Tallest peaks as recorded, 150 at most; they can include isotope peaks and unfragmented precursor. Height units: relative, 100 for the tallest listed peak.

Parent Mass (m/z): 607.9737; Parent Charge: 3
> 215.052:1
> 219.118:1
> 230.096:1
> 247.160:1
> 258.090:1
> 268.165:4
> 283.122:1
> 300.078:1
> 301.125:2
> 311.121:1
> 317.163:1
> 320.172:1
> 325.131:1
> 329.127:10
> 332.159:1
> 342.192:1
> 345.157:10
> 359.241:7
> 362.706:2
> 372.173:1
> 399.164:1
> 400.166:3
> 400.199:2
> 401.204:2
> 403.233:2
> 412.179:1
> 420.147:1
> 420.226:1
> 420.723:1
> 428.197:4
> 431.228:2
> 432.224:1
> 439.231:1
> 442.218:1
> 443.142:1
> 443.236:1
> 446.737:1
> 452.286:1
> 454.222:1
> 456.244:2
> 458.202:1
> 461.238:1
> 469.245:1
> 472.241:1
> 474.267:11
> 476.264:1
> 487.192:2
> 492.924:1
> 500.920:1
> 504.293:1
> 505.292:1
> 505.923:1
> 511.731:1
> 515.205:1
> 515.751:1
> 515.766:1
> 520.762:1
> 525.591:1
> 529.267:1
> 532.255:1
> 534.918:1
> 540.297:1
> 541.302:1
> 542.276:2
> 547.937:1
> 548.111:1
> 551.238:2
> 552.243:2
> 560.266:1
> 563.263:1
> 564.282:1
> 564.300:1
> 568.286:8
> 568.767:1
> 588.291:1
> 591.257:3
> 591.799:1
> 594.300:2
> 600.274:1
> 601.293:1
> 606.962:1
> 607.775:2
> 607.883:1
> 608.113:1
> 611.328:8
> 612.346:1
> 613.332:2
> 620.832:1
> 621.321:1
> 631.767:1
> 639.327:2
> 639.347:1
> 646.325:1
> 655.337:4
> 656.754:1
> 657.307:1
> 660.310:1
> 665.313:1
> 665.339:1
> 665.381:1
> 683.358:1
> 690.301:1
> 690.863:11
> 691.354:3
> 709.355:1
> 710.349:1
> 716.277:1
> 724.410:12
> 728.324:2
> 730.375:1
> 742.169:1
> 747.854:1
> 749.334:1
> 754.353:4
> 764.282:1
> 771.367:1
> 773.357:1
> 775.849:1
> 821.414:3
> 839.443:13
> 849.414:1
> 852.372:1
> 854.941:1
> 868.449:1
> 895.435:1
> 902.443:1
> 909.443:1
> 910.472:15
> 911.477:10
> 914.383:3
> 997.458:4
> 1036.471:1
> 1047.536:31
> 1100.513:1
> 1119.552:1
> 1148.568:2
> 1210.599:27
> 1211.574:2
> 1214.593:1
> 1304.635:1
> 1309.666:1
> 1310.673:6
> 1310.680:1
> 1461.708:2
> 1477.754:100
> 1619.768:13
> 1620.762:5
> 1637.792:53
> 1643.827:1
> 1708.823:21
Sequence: IAC[Carbamidomethyl]PAVYHADLHDLAR (prob. 99%)
Modifications: carbamidomethylation on C3
Calculated mass: 1820.8992 Da
Error: +0.0 ppm
Bond coverage: 13 of 15
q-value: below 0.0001
Species: Caulobacter vibrioides
Observed mass: 1820.899 Da
Order taken from the database: L14-R16
What each peak is:
230.10 int(C[Carbamidomethyl]P-CO)
258.09 int(C[Carbamidomethyl]P)
268.17 int(PAV)
317.16 a3
329.13 int(AC[Carbamidomethyl]P)
345.16 b3
359.24 y3
362.71 y6++
400.17 int(AC[Carbamidomethyl]PA)
400.20 int(VYH)
420.23 y7++
428.20 int(C[Carbamidomethyl]PAV)
431.23 int(PAVY)
442.22 b4
446.74 y8-H2O++
474.27 y4
487.19 int(YHAD)
515.75 y9-NH3++
568.29 int(PAVYH)
594.30 b6-H2O
611.33 y5
639.33 int(PAVYHA)
646.33 y11-H2O++
655.34 y11++
690.86 y12++
724.41 y6
730.38 y13-H2O++
839.44 y7
910.47 y8
911.48 y8 isotope
1047.54 y9
1210.60 y10
1211.57 b11
1309.67 y11
1310.68 y11 isotope
1477.75 y13
1619.77 y14-H2O
1620.76 y14-H2O isotope
1637.79 y14
1708.82 y15

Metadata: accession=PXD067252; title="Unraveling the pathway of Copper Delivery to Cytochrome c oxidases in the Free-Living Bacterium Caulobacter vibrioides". The biological source of the sample is Caulobacter vibrioides NA1000. Protein cleavage by trypsin. Measured on timsTOF Pro.